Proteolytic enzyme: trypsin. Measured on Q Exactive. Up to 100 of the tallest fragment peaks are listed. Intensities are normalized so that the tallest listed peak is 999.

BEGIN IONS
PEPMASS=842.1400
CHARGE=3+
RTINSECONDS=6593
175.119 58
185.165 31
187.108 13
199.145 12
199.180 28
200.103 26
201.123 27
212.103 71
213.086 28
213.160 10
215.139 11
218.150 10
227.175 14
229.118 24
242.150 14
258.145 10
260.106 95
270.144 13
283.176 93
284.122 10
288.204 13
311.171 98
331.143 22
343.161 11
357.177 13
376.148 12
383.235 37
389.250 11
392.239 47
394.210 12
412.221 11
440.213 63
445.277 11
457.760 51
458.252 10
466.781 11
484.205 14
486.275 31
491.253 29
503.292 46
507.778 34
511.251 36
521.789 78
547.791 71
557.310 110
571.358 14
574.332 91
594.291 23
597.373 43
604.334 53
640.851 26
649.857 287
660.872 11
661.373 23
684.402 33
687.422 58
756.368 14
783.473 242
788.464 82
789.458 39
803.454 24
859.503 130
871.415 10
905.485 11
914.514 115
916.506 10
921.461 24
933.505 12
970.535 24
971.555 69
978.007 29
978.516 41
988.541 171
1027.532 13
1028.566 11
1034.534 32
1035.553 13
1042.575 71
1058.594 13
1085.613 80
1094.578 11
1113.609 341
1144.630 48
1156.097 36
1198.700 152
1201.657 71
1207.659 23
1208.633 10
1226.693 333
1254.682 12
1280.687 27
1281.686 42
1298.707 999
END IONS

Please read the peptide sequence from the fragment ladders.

With m/z 842.1400 and charge 3+, the precursor has a neutral mass of 2523.398 Da.

Reading the y ions from the C-terminus, with water plus a proton (19.018) as the start:
y1 175.119: +156.101 = R
y2 288.204: +113.085 = L/I
y3 389.250: +101.046 = T
y4 503.292: +114.042 = N
y5 574.332: +71.040 = A
y6 687.422: +113.090 = L/I
y7 788.464: +101.042 = T
y8 859.503: +71.039 = A
y9 988.541: +129.038 = E
y? 1144.630: +156.089 = possibly R, or G + V
y? 1201.657: +57.027 = G
y? 1298.707: +97.050 = P
Interval from the last y ion to the full peptide (MH+): 1225.70 = unidentified residues

Reading the b ions from the N-terminus, with a proton (1.007) as the start:
b? 597.373: +596.366 = unidentified residues
b? 684.402: +87.029 = S
b? 783.473: +99.071 = V
b? 914.514: +131.041 = M
b? 1042.575: +128.061 = Q
b? 1113.609: +71.034 = A
b? 1226.693: +113.084 = L/I

Result: {596.366}SVMQALPG{156.089}EATLANTLR, incomplete where a mass is shown. Mass does not tell L from I, so L stands for either.

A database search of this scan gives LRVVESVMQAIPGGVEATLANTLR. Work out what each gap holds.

The gap of 596.366 is LRVVE, calculated 596.365.
The gap of 156.089 is GV, calculated 156.090.
Whole peptide: calculated 2523.384 Da, measured 2523.398.

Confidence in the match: strong, 90%
Peak assignments: 175.12 [y1]; 187.11 [int SV]; 199.15 [int VV]; 200.10 [int QA]; 201.12 [int VE-CO]; 212.10 [int PGG]; 215.14 [int TL]; 229.12 [int VE]; 260.11 [int MQ]; 288.20 [y2]; 311.17 [int PGGV]; 331.14 [int MQA]; 343.16 [int GGVE]; 357.18 [int GVEA]; 383.24 [b7-H2O++]; 389.25 [y3]; 392.24 [b7++]; 440.21 [int PGGVE]; 457.76 [b8++]; 503.29 [y4]; 511.25 [int PGGVEA]; 521.79 [b9++]; 557.31 [b10++]; 574.33 [y5]; 597.37 [b5]; 640.85 [y13-H2O++]; 649.86 [y13++]; 684.40 [b6]; 687.42 [y6]; 783.47 [b7]; 788.46 [y7]; 859.50 [y8]; 914.51 [b8]; 970.54 [y9-H2O]; 988.54 [y9]; 1042.58 [b9]; 1085.61 [a10]; 1113.61 [b10]; 1144.63 [y11]; 1198.70 [a11]; 1201.66 [y12]; 1226.69 [b11]; 1280.69 [y13-H2O]; 1281.69 [y13-NH3]; 1298.71 [y13]